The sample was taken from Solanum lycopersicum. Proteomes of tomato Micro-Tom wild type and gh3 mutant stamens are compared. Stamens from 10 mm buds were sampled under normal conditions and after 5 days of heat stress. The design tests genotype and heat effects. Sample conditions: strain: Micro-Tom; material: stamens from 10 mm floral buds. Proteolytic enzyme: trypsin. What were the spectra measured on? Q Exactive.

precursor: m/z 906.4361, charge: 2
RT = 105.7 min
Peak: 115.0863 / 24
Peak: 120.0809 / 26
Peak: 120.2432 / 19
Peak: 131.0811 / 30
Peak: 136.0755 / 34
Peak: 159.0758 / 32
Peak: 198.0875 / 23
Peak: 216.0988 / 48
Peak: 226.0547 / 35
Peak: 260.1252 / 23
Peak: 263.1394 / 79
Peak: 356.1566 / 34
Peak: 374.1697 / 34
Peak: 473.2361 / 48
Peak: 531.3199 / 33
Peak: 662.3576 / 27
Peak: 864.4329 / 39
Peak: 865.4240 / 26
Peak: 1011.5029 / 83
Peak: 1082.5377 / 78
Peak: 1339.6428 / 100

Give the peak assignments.
120.08 -> imm. F, 131.08 -> a2, 159.08 -> b2, 198.09 -> int(TN-H2O), 216.10 -> int(TN), 260.13 -> b3, 356.16 -> b4-H2O, 374.17 -> b4, 473.24 -> b5, 531.32 -> y5, 662.36 -> y6, 864.43 -> y8, 1011.50 -> y9, 1082.54 -> y10, 1339.64 -> y12

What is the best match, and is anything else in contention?
1. SATNVEQAFMAMAAEIK [high]

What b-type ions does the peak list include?
b2, b3, b4 and b5.

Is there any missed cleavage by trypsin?
None.

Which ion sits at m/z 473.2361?
Peak m/z 473.2361 -> b5: the first 5 residues (SATNV), charge 1+.

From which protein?
Small GTP-binding protein (LeRab1C, Q41340), residues 154 to 170.